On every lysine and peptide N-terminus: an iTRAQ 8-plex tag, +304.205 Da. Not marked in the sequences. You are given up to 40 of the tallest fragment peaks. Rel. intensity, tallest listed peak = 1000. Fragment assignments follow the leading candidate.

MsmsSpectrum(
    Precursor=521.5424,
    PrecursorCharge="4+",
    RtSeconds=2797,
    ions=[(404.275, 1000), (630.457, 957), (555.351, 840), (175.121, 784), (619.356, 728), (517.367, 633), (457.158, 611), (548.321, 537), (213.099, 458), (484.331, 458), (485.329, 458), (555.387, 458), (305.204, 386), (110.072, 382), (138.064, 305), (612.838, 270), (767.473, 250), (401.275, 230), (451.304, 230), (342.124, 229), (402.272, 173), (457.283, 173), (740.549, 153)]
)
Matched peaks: 175.121 -> y1, 401.275 -> y3, 548.321 -> y4, 619.356 -> y5, 404.275 -> b1, 517.367 -> b2, 630.457 -> b3, 555.351 -> y5-CH4SO, 342.124 -> int(PDE), 457.158 -> int(PDED), 110.072 -> Imm-H
Match: VLLHPDEDQLAM[Oxidation]LIR (very strong)
Modified residues: oxidation on M12
Calculated monoisotopic mass: 2082.1450 Da
Intensity explained: 65%
Source protein: CBS domain-containing protein (TEU_04775, A0A097QT94)
Protein positions: 53-67
Order not shown by the fragments: H4-L10

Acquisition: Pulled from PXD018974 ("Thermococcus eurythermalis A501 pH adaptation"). organism=Thermococcus eurythermalis. Peptides were produced with trypsin as the protease. Spectra were acquired on TripleTOF 5600.